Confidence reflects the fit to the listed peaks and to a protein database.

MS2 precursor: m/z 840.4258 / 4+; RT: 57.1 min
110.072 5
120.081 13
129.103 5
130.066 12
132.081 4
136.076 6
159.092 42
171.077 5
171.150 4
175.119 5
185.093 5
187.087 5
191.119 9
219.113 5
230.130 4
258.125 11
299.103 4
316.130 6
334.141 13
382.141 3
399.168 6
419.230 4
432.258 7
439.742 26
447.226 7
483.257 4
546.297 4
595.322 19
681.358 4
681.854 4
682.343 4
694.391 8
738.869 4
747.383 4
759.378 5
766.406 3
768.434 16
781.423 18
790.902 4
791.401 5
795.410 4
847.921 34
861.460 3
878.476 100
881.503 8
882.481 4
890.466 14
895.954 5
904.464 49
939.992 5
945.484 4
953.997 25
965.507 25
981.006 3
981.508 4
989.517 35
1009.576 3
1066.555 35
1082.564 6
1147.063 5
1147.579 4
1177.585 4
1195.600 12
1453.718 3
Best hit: AFDLVNIHLFHDASNLVAWETSPSVYSGIR, 99%
Molecular formula: C154H228N40O45
Calculated monoisotopic mass: 3357.6782 Da
Matched intensity: 81%
Precursor neutral mass: 3357.674 Da
Stretches of unproven order: A1-F2, N6-A13, S27-I29
Fragment assignments: y1 = 175.119, y4 = 432.258, y5 = 595.322, y6 = 694.391, y7 = 781.423, y8 = 878.476, y8++ = 439.742, y9 = 965.507, y9++ = 483.257, y10 = 1066.555, y11 = 1195.600, b2 = 219.113, b3 = 334.141, b4 = 447.226, b5 = 546.297, b13++ = 747.383, b14++ = 790.902, b15++ = 847.921, b16++ = 904.464, b17++ = 953.997, b18++ = 989.517, b19++ = 1082.564, y11-H2O = 1177.585, y12-H2O++ = 682.343, b3-H2O = 316.130, b13-NH3++ = 738.869, b16-NH3++ = 895.954, b17-NH3++ = 945.484, b18-NH3++ = 981.006, a2 = 191.119, a4 = 419.230, int SP = 185.093, int AW-CO = 230.130, int AW = 258.125, imm H = 110.072, imm F = 120.081, imm Y = 136.076, imm W = 159.092, b14++ isotope = 791.401, b18-NH3++ isotope = 981.508

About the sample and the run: The sample originates from Homo sapiens. Fragment ions were generated by HCD.